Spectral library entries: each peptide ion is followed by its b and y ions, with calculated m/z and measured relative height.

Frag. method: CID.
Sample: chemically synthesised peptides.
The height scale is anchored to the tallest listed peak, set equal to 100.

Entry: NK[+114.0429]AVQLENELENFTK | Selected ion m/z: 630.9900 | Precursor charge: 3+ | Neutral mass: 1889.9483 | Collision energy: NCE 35
│ MZ │ Intensity │ Annotation │
│ 214.616 │ 4.0 │ b3++ │
│ 248.160 │ 8.0 │ y2 │
│ 264.150 │ 2.0 │ b4++ │
│ 319.661 │ 2.0 │ y5++ │
│ 328.180 │ 2.0 │ b5++ │
│ 357.188 │ 22.0 │ b2 │
│ 376.203 │ 8.0 │ y6++ │
│ 384.722 │ 5.0 │ b6++ │
│ 395.229 │ 11.0 │ y3 │
│ 428.225 │ 24.0 │ b3 │
│ 440.724 │ 10.0 │ y7++ │
│ 449.243 │ 32.0 │ b7++ │
│ 497.746 │ 32.0 │ y8++ │
│ 506.265 │ 16.0 │ b8++ │
│ 509.272 │ 37.0 │ y4 │
│ 527.294 │ 45.0 │ b4 │
│ 562.267 │ 35.0 │ y9++ │
│ 570.786 │ 84.0 │ b9++ │
│ 618.809 │ 100.0 │ y10++ │
│ 638.314 │ 58.0 │ y5 │
│ 655.352 │ 34.0 │ b5 │
│ 682.838 │ 57.0 │ y11++ │
│ 691.849 │ 22.0 │ b11++ │
│ 732.372 │ 38.0 │ y12++ │
│ 748.871 │ 12.0 │ b12++ │
│ 751.398 │ 83.0 │ y6 │
│ 768.436 │ 45.0 │ b6 │
│ 822.405 │ 28.0 │ b13++ │
│ 872.929 │ 32.0 │ b14++ │
│ 880.441 │ 23.0 │ y7 │
│ 888.960 │ 7.0 │ y14++ │
│ 897.479 │ 30.0 │ b7 │
│ 994.484 │ 39.0 │ y8 │
│ 1011.522 │ 4.0 │ b8 │
│ 1123.527 │ 5.0 │ y9 │
│ 1140.564 │ 4.0 │ b9 │
│ 1236.611 │ 2.0 │ y10 │

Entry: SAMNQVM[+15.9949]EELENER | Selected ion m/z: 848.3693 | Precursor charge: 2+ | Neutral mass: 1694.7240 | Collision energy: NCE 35
│ MZ │ Intensity │ Annotation │
│ 304.162 │ 8.3 │ y2 │
│ 404.160 │ 5.6 │ b4 │
│ 418.204 │ 41.7 │ y3 │
│ 459.712 │ 2.8 │ y7++ │
│ 532.218 │ 22.2 │ b5 │
│ 533.229 │ 5.6 │ y8++ │
│ 547.247 │ 41.7 │ y4 │
│ 582.764 │ 5.6 │ y9++ │
│ 631.287 │ 33.3 │ b6 │
│ 646.793 │ 38.9 │ y10++ │
│ 660.331 │ 61.1 │ y5 │
│ 703.814 │ 52.8 │ y11++ │
│ 769.335 │ 61.1 │ y12++ │
│ 778.322 │ 11.1 │ b7 │
│ 789.374 │ 52.8 │ y6 │
│ 804.853 │ 58.3 │ y13++ │
│ 907.365 │ 16.7 │ b8 │
│ 918.416 │ 36.1 │ y7 │
│ 1036.407 │ 33.3 │ b9 │
│ 1065.452 │ 100.0 │ y8 │
│ 1149.491 │ 27.8 │ b10 │
│ 1164.520 │ 55.6 │ y9 │
│ 1278.534 │ 13.9 │ b11 │
│ 1292.579 │ 13.9 │ y10 │
│ 1392.577 │ 5.6 │ b12 │
│ 1406.622 │ 8.3 │ y11 │
│ 1521.620 │ 13.9 │ b13 │

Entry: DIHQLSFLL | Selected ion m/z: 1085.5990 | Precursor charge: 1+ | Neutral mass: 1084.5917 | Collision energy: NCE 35
│ MZ │ Intensity │ Annotation │
│ 366.177 │ 3.0 │ b3 │
│ 494.236 │ 18.0 │ b4 │
│ 607.320 │ 22.0 │ b5 │
│ 694.352 │ 14.0 │ b6 │
│ 720.429 │ 4.0 │ y6 │
│ 841.420 │ 29.0 │ b7 │
│ 857.488 │ 7.0 │ y7 │
│ 954.504 │ 100.0 │ b8 │
│ 970.572 │ 4.0 │ y8 │